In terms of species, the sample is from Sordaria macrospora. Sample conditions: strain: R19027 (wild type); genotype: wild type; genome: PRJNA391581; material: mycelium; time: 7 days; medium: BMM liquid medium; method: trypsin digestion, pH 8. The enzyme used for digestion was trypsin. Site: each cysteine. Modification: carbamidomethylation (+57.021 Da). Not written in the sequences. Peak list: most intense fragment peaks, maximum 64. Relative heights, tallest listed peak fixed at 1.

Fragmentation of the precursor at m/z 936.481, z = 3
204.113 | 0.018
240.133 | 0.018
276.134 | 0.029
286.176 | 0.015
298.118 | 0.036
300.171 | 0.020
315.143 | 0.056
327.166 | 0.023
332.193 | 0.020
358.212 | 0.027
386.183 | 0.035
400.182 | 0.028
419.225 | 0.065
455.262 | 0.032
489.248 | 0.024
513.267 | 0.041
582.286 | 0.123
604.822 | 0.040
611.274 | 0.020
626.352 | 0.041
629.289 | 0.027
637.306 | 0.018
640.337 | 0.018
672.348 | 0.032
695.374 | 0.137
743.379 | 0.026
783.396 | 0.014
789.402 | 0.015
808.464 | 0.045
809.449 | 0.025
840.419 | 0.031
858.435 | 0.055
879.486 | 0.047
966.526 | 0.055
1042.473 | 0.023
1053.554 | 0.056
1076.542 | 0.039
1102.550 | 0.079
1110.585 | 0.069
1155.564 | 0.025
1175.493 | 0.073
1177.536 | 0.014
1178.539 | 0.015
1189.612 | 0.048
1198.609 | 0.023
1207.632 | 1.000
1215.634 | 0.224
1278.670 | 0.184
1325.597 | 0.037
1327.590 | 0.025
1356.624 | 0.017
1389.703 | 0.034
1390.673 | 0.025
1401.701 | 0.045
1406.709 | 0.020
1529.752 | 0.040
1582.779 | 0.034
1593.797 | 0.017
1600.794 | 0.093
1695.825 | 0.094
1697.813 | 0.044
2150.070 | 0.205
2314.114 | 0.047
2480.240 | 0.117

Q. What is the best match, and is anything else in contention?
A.
* KTPTNTNTPFLWQAPGSSAILYSGQK (confidence 0.99)

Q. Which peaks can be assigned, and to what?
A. y3 = 332.193 | y4 = 419.225 | y5 = 582.286 | y6 = 695.374 | y7 = 808.464 | y8 = 879.486 | y9 = 966.526 | y10 = 1053.554 | y11 = 1110.585 | y12 = 1207.632 | y13 = 1278.670 | y14 = 1406.709 | b8 = 858.435 | b10 = 1102.550 | b11 = 1215.634 | b12 = 1401.701 | b13 = 1529.752 | b14 = 1600.794 | y12-H2O = 1189.612 | y14-NH3 = 1389.703 | b8-H2O = 840.419 | b11-NH3 = 1198.609 | b14-H2O = 1582.779 | int LW = 300.171 | int WQ = 315.143 | int PFL = 358.212 | int WQA = 386.183 | int PGSSA = 400.182 | int PGSSAI = 513.267 | int PTNTNT = 629.289 | int PFLWQ = 672.348

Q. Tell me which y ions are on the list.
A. y3, y4, y5, y6, y7, y8, y9, y10, y11, y12, y13 and y14.

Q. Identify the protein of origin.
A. Glycosyltransferase 2 (SMACR_04803, A0A8S9A413), residues 485 to 510.

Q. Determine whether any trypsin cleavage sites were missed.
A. The count is 1, after K1.